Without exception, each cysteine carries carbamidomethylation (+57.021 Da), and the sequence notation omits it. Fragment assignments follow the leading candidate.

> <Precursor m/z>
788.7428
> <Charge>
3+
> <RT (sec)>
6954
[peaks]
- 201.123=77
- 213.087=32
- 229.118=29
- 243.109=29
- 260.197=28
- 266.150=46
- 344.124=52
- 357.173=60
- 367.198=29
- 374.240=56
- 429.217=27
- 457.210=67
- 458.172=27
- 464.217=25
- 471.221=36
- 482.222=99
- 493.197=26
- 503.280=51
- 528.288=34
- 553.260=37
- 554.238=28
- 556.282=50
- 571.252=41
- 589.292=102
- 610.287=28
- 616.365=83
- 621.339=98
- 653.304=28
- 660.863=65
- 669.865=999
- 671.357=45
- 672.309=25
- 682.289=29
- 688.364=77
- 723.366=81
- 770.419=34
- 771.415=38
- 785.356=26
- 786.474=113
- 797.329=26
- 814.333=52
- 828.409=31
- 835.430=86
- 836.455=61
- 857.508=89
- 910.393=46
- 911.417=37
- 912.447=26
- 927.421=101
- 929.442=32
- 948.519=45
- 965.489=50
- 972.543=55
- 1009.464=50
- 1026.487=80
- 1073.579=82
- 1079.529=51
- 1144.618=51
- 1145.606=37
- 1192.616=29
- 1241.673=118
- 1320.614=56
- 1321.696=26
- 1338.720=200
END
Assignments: 669.87 is y13²⁺, 1338.72 is y13, 1241.67 is y12, 786.47 is y7, 927.42 is b8, 482.22 is internal PPATD, 621.34 is y12²⁺, 857.51 is y8, 616.37 is y5, 1073.58 is y10, 1026.49 is b9, 201.12 is a2, 457.21 is internal PDML, 660.86 is y13-H2O²⁺, 357.17 is b3, 374.24 is y3, 972.54 is y9, 344.12 is internal PDM, 814.33 is b7, 1144.62 is y11, 503.28 is y4, 556.28 is internal PDMLV, 1009.46 is b9-NH3, 910.39 is b8-NH3, 266.15 is internal PPA, 553.26 is internal PPATDA, 471.22 is b4, 528.29 is y10-H2O²⁺, 213.09 is internal PD, 367.20 is internal PPAT, 243.11 is internal QN, 229.12 is b2, 260.20 is y2, 458.17 is internal NPDM, 1321.70 is y13-NH3
ID: DLQNPDMLVPPATDAGIIENLK (confident, 99%)
Modifications: none; Formula: C103H170N26O35S; Monoisotopic mass: 2363.2043 Da; Error: +1.0 ppm; Intensity explained: 72%; Protein: OxdC1 (BATR1942_09125, A0ABM5LXZ9); Protein positions: 34-55; Organism: Bacillus atrophaeus; Observed mass: 2363.207 Da; Order taken from the database: D1-L2, P5-M7, G16-I17, L21-K22
Looks chimeric with: LAAEAGDTVTFEDVLFVGGDNVK, charge 3, m/z 789.73; its peaks: 589.29 is y6, 688.36 is y7, 828.41 is b9, 835.43 is y8, 948.52 is y9

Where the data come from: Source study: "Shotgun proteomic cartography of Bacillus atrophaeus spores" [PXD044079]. The sample was sourced from Bacillus atrophaeus ATCC 9372. Proteolytic enzyme: trypsin. Run on Q Exactive HF.